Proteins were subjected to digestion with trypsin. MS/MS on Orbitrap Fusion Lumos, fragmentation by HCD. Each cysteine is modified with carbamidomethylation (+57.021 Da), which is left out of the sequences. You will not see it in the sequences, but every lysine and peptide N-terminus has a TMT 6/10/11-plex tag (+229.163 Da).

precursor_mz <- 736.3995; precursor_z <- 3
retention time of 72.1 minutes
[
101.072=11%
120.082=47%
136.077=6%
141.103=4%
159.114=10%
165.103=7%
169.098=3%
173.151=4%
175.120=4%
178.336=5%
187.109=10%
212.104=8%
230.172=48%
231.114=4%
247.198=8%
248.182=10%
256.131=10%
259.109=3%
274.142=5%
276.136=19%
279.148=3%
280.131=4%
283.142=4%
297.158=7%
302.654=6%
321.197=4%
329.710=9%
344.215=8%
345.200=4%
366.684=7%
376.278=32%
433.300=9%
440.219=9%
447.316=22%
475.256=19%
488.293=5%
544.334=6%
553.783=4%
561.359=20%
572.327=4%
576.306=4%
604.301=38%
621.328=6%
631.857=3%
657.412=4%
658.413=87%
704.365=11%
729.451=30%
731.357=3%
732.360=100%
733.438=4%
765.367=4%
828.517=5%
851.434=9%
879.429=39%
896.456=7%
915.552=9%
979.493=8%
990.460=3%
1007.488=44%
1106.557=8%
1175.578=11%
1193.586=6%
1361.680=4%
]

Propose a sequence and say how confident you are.
1. NMEQFQVSVSVAPNAK - 0.99

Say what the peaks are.
732.36 b4 | 658.41 y4 | 230.17 cleaved tag | 120.08 imm(F) | 1007.49 b6 | 879.43 b5 | 604.30 b3 | 376.28 y1 | 729.45 y5 | 447.32 y2 | 561.36 y3 | 475.26 b2 | 276.14 int(QF) | 101.07 imm(Q) | 1175.58 b8-H2O | 704.37 a4 | 256.13 int(SVS-H2O) | 187.11 int(VS) | 159.11 int(VS-CO) | 915.55 y7 | 851.43 a5 | 329.71 y4++ | 979.49 a6 | 1106.56 b7 | 212.10 int(PN) | 344.22 b1 | 544.33 y3-NH3 | 1193.59 b8 | 274.14 int(SVS) | 828.52 y6 | 141.10 int(AP-CO) | 321.20 y4-NH3++ | 283.14 int(APN) | 1361.68 b10-H2O | 576.31 a3 | 990.46 b6-NH3 | 169.10 int(AP)

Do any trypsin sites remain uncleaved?
No site was missed.

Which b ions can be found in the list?
b1, b2, b3, b4, b5, b6, b7 and b8.